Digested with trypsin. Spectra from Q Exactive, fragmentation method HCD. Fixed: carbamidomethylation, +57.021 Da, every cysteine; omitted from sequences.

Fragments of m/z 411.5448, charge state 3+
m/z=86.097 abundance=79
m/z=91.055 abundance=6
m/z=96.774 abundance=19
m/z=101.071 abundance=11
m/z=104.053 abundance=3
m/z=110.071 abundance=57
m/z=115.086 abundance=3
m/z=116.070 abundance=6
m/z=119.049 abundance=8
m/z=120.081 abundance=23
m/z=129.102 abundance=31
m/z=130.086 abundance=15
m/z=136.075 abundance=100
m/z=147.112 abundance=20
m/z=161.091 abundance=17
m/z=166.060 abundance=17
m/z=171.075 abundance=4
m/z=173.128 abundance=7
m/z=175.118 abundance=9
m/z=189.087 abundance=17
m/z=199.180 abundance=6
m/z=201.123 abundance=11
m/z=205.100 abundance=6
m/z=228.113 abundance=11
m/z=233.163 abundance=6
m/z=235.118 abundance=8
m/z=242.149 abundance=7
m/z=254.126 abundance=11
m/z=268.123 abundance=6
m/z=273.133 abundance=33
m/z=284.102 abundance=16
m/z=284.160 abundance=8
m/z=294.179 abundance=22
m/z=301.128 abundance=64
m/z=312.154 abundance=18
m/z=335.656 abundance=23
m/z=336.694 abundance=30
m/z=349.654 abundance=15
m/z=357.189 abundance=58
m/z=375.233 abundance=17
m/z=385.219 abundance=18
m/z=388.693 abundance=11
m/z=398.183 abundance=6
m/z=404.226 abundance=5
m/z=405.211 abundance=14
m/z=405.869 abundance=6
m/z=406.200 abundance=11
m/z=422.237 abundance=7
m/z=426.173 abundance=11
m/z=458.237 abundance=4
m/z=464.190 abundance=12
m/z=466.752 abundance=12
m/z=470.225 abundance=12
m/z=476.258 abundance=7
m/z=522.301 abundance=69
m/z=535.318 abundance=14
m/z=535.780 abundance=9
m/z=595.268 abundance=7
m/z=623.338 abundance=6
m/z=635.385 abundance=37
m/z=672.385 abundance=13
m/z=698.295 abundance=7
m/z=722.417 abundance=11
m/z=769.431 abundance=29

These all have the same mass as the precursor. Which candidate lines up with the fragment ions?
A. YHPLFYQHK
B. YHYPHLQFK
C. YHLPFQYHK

The peptide is YHYPHLQFK (B).

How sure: 99%
Labelled peaks: {"86.097": "imm. L/I", "101.071": "imm. Q", "110.071": "imm. H", "120.081": "imm. F", "129.102": "y1-18", "130.086": "y1-17", "136.075": "imm. Y", "147.112": "y1", "235.118": "internal-PH", "242.149": "internal-LQ", "273.133": "a2", "294.179": "y2", "301.128": "b2", "336.694": "y5^2+", "349.654": "b5^2+", "357.189": "y8^3+", "385.219": "y6^2+", "398.183": "internal-HYP", "404.226": "y3-18", "405.211": "y3-17", "405.869": "parent-17^3+", "406.200": "b6^2+", "422.237": "y3", "458.237": "y7-17^2+", "464.190": "b3", "466.752": "y7^2+", "470.225": "b7^2+", "476.258": "internal-PHLQ", "535.318": "y4", "672.385": "y5", "698.295": "b5", "769.431": "y6"}